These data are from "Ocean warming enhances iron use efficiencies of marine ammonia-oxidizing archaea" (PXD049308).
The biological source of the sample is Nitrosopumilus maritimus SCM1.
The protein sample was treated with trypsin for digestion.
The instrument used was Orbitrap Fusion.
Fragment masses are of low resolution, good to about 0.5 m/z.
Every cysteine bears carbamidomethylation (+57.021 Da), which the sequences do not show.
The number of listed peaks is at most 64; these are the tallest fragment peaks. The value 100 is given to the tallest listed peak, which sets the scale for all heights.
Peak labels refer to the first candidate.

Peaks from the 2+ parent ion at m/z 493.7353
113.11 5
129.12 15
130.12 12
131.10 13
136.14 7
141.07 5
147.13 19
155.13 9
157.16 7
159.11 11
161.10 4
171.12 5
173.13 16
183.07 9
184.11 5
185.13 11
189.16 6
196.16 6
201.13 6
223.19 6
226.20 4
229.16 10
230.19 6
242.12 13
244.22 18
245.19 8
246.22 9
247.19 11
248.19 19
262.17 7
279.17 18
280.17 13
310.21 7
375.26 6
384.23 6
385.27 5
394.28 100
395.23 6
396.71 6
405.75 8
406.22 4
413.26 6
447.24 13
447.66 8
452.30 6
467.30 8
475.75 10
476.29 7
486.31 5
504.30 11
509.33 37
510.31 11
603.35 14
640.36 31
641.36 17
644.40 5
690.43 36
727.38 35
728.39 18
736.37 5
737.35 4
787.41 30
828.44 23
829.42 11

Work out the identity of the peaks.
y1 +K 147.13
y2 +T 248.19
y3 +F 395.23
y4 +G 452.30
y5 +G 509.33
y6 +M 640.36
y7 +S 727.38
y8 +T 828.44
b2 +GT 159.11
y1-H2O 129.12
b2-H2O 141.07
b3-H2O 242.12
a2 131.10
y5 isotope 510.31
y6 isotope 641.36
y7 isotope 728.39
y8 isotope 829.42

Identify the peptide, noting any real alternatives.
* GTTSMGGFTK	secure